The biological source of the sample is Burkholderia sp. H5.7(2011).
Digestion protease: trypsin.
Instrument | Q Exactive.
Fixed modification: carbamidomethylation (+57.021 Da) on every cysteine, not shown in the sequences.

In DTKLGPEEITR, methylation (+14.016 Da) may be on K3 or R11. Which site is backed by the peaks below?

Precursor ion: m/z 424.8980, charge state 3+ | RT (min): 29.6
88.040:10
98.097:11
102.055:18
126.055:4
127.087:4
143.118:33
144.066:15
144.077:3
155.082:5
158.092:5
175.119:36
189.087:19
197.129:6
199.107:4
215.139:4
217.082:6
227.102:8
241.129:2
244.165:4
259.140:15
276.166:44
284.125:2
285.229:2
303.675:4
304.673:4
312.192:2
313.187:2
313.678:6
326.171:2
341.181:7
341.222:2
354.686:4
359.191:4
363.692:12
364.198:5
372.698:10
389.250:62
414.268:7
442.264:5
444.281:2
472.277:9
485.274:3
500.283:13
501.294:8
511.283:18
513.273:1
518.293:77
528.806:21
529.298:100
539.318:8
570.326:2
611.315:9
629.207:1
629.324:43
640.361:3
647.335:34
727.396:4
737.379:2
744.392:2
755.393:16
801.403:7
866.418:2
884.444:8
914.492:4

Placement on K3 fits y3 at 389.250, y4 at 518.293 and b5 at 529.298; placement on R11 does not. DTK(+14.02)LGPEEITR, with K3 as the site.

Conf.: strong, 90%
Fragment ions: [(175.119, "y1 +R"), (276.166, "y2 +T"), (389.250, "y3 +I"), (518.293, "y4 +E"), (647.335, "y5 +E"), (744.392, "y6 +P"), (372.698, "y6²⁺"), (801.403, "y7 +G"), (914.492, "y8 +L"), (528.806, "y9²⁺ +K(+14.02)"), (217.082, "b2 +DT"), (359.191, "b3 +K(+14.02)"), (472.277, "b4 +L"), (529.298, "b5 +G"), (313.678, "b6²⁺ +P"), (755.393, "b7 +E"), (884.444, "b8 +E"), (158.092, "y1-NH3"), (259.140, "y2-NH3"), (500.283, "y4-H2O"), (629.324, "y5-H2O"), (363.692, "y6-H2O²⁺"), (570.326, "y10-H2O²⁺"), (341.181, "b3-H2O"), (511.283, "b5-H2O"), (304.673, "b6-H2O²⁺"), (737.379, "b7-H2O"), (866.418, "b8-H2O"), (88.040, "a1"), (189.087, "a2"), (444.281, "a4"), (727.396, "a7"), (127.087, "int GP-CO"), (155.082, "int GP"), (197.129, "int IT-H2O"), (199.107, "int PE-CO"), (215.139, "int IT"), (227.102, "int PE"), (244.165, "int TK(+14.02)"), (284.125, "int GPE"), (414.268, "int TK(+14.02)LG"), (102.055, "imm E")]